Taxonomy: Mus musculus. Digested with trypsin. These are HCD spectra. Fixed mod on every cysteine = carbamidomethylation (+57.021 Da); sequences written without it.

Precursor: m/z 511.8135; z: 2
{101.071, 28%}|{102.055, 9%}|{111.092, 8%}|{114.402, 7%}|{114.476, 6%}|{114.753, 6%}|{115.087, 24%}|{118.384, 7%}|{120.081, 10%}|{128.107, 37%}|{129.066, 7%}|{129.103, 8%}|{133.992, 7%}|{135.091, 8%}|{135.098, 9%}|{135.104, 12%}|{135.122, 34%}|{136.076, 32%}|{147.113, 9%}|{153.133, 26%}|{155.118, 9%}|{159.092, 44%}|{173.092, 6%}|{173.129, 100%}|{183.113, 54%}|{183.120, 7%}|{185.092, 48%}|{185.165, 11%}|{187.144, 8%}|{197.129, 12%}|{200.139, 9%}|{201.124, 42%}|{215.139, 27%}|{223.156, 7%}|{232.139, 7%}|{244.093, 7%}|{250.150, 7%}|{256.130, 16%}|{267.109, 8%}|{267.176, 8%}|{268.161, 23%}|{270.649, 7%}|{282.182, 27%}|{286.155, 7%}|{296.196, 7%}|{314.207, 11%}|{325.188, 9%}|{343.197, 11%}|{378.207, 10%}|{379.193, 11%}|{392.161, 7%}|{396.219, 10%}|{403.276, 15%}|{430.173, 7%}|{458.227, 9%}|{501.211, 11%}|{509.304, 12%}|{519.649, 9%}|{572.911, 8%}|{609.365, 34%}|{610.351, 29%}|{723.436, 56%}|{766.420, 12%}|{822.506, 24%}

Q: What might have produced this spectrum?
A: VTVLTLQDK(+6.02) - confident

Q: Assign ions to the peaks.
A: 101.07 (imm Q), 135.12 (y1-H2O), 153.13 (y1), 173.13 (a2), 183.11 (b2-H2O), 201.12 (b2), 250.15 (y2-H2O), 268.16 (y2), 282.18 (b3-H2O), 296.20 (internal TVL-H2O), 314.21 (internal TVL), 325.19 (internal TLQ-H2O), 343.20 (internal TLQ), 378.21 (y3-H2O), 379.19 (y3-NH3), 396.22 (y3), 458.23 (internal TLQD), 509.30 (y4), 610.35 (y5), 723.44 (y6), 822.51 (y7)

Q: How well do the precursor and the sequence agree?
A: Taking 511.8130 as the calculated m/z, the error equals +0.9 ppm.

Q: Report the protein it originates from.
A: SUMO-activating enzyme subunit 2 (Uba2, Q9Z1F9), residues 457 to 465.